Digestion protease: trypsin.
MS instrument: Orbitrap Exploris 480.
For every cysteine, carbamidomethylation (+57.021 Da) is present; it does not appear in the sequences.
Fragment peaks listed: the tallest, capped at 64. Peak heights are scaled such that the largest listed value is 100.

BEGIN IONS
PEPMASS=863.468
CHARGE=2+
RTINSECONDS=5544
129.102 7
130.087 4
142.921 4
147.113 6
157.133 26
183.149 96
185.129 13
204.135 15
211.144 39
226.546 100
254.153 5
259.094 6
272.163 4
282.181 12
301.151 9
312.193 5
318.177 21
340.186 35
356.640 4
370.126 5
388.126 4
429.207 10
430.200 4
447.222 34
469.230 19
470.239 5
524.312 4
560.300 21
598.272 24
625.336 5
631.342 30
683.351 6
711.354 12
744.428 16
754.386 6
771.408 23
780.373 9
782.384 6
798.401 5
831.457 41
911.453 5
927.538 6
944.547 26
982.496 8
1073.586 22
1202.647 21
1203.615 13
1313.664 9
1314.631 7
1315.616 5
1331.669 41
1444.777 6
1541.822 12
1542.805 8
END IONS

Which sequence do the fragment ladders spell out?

The precursor at m/z 863.468 with charge 2+ has a neutral mass of 1724.921 Da.

Starting from water plus a proton (19.018), the y series reads from the C-terminus:
y1 147.113: +128.095 = K
y2 204.135: +57.022 = G
y3 318.177: +114.042 = N
y4 447.222: +129.045 = E
y5 560.300: +113.078 = L/I
y6 631.342: +71.042 = A
y7 744.428: +113.086 = L/I
y8 831.457: +87.029 = S
y9 944.547: +113.090 = L/I
y10 1073.586: +129.039 = E
y11 1202.647: +129.061 = E
y13 1444.777: +242.130 = a gap consistent with E + L/I, or K + N
y14 1541.822: +97.045 = P
MH+ - last y ion: 184.11 = a gap consistent with A + L/I

b ladder from the N-terminus, baseline proton = 1.007:
b2 185.129: +184.122 = a gap consistent with A + L/I
b3 282.181: +97.052 = P
b5 524.312: +242.131 = a gap consistent with E + L/I, or K + N
b7 782.384: +258.072 = perhaps E + E
b9 982.496: +200.112 = a gap consistent with L/I + S, or T + V

Reading, N- to C-terminus: [184.122 Da]P[242.131 Da]EELSLALENGK (unresolved stretches are given as masses). Read L as L or I.

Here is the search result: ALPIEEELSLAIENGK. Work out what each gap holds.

184.122: AL, 184.121 by calculation
242.131: IE, 242.127 by calculation
The whole peptide comes to 1724.920 Da, against 1724.921 measured.

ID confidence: 0.99
Ions assigned: y1-H2O (129.102), y1-NH3 (130.087), y1 (147.113), a2 (157.133), internal LP-CO (183.149), b2 (185.129), y2 (204.135), internal LP (211.144), internal EE (259.094), internal SLA (272.163), b3 (282.181), y3-NH3 (301.151), y3 (318.177), internal PIE (340.186), y4-H2O (429.207), y4-NH3 (430.200), y4 (447.222), internal PIEE (469.230), b5 (524.312), y5 (560.300), internal PIEEE (598.272), y6 (631.342), internal PIEEEL (711.354), y7 (744.428), y14^2+ (771.408), b7 (782.384), y8 (831.457), y9 (944.547), b9 (982.496), y10 (1073.586), y11 (1202.647), y12-H2O (1313.664), y12-NH3 (1314.631), y12 (1331.669), y13 (1444.777), y14 (1541.822)